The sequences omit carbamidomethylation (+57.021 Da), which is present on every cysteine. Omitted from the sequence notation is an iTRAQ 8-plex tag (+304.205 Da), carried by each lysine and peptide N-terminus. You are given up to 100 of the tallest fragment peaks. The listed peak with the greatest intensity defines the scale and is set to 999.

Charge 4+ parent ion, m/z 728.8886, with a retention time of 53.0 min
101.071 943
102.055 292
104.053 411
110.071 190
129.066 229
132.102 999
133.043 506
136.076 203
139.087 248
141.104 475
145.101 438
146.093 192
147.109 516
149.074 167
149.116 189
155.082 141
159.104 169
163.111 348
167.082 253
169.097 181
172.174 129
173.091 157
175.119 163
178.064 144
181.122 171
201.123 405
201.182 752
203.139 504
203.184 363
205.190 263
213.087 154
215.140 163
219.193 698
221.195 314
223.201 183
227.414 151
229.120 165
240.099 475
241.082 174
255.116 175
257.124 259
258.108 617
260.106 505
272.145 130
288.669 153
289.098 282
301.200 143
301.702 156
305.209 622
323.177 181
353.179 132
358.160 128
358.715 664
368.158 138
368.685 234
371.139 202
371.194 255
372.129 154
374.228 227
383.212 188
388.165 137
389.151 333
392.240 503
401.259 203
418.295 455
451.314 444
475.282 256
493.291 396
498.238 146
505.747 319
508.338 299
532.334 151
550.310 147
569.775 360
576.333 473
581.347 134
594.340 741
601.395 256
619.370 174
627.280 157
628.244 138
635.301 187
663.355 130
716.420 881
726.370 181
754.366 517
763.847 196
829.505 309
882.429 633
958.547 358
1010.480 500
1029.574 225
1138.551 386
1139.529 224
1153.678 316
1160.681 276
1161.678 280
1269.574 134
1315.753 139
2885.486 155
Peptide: STTCQQQMQELLPAKDIEAL
Estimated probability: 0.99
Modifications: only the fixed ones | Molecular formula: C110[13C]14H210N32[15N]2O41S2 | Monoisotopic mass: 2911.5245 Da | Intensity explained: 42% | Bond coverage: 11 of 19 | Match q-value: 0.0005 | Precursor neutral mass: 2911.525 Da | Peptide ends: one end was not made by the enzyme
Labelled peaks: 132.102 (y1), 203.139 (y2), 1160.681 (y8), 392.240 (b1), 493.291 (b2), 594.340 (b3), 754.366 (b4), 882.429 (b5), 1010.480 (b6), 1138.551 (b7), 1269.574 (b8), 475.282 (b2-H2O), 576.333 (b3-H2O), 726.370 (a4), 353.179 (int QEL-H2O), 358.160 (int DIE), 371.139 (int MQE-H2O), 371.194 (int QEL), 388.165 (int QQM), 389.151 (int MQE), 601.395 (int PAK), 619.370 (int AKD), 716.420 (int PAKD), 829.505 (int PAKDI), 958.547 (int PAKDIE), 101.071 (Imm-Q), 102.055 (Imm-E), 104.053 (Imm-M), 133.043 (Imm-C(cam)), 305.209 (whole tag), 1161.678 (y8 iso1)

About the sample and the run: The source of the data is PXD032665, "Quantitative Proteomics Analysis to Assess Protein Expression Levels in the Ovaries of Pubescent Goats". The sample was prepared from Capra hircus. Experimental condition: strain: Anhui white goat; material: ovary; itraq mix: prepubertal and pubertal ovaries. Digest: trypsin. Instrument: Q Exactive HF.